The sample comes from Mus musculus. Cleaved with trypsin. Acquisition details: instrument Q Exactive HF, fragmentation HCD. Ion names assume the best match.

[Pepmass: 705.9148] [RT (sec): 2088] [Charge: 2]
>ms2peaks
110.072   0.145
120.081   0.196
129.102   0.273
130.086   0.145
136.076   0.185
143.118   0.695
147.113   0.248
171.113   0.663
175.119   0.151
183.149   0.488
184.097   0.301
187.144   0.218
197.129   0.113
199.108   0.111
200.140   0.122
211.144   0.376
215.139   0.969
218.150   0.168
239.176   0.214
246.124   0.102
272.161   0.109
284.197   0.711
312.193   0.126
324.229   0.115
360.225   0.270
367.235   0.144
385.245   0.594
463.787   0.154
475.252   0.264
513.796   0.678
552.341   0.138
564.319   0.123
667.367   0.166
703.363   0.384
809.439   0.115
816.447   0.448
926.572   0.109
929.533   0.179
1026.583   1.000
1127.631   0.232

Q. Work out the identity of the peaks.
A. 1026.583: y9, 215.139: IT internal, 284.197: b3, 143.118: a2, 513.796: y9^2, 171.113: b2, 385.245: b4, 183.149: PI-28 internal, 816.447: y7, 703.363: y6, 211.144: PI internal, 129.102: y1-18, 360.225: y4, 475.252: y5, 147.113: y1, 1127.631: y10, 187.144: IT-28 internal, 929.533: y8, 218.150: y2, 667.367: PIIK(succ)D internal, 130.086: y1-17, 367.235: b4-18, 552.341: PIIK(succ) internal, 312.193: ITP internal, 564.319: y10^2, 200.140: y2-18, 324.229: PII internal, 197.129: IT-18 internal, 199.108: TP internal, 272.161: y3-17

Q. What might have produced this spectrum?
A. GLITPIIK(succ)DAAAK
Confidence in the match: 0.99
Other candidates: none in contention

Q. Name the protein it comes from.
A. Pyruvate dehydrogenase protein X component, mitochondrial (Pdhx, Q8BKZ9), residues 372 to 384.

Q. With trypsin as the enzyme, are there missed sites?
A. No.